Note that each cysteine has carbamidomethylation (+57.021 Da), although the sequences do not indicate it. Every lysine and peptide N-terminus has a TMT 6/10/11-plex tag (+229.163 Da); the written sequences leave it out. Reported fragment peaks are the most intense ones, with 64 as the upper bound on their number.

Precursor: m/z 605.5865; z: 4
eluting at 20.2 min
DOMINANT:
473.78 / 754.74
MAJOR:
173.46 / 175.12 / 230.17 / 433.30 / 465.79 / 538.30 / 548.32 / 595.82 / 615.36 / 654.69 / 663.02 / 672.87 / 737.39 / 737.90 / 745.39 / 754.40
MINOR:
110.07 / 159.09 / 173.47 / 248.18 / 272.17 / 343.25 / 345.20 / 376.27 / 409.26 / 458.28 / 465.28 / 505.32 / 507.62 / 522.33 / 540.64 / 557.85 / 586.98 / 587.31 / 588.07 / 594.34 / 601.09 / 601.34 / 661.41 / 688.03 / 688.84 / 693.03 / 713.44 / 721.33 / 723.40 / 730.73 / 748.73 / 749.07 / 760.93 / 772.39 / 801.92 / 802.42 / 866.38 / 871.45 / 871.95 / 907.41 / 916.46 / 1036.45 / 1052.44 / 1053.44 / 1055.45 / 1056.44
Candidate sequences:
1) IDKDIADDEERIDGK, probability 99%
Monoisotopic mass: 2418.3211 Da; Intensity explained: 60%; Cleavages seen: 13 of 14; Organism: Chaetomium thermophilum; Stretches of unproven order: K3-D4
What each peak is:
intact tag: 230.17
b1: 343.25
y1: 376.27
y5++: 409.26
y2: 433.30
b2: 458.28
b4++: 465.79
y6++: 473.78
b5++: 522.33
y7++: 538.30
y3: 548.32
b6++: 557.85
b11+++: 586.98
b11+++ iso1: 587.31
y8++: 595.82
p-H2O++++: 601.09
p-H2O++++ iso1: 601.34
b7++: 615.36
y13+++: 654.69
y4: 661.41
b13+++: 663.02
b8++: 672.87
y10++: 688.84
y14+++: 693.03
b9++: 737.39
b9++ iso1: 737.90
y11++: 745.39
b10++: 801.92
b10++ iso1: 802.42
b11-NH3++: 871.45
b11-NH3++ iso1: 871.95

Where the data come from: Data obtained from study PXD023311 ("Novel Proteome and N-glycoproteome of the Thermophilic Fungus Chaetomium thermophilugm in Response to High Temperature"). Organism(s): Thermochaetoides thermophila. Conditions of this sample: strain: CGMCC 3.17990; material: mycelium; medium: CCM medium; time: 3 days growth; temperature: 30, 50 and 55 °C mixed in one TMT set; fraction: 2. Proteins were cut into peptides with trypsin. Spectra from Q Exactive Plus, fragmentation method HCD.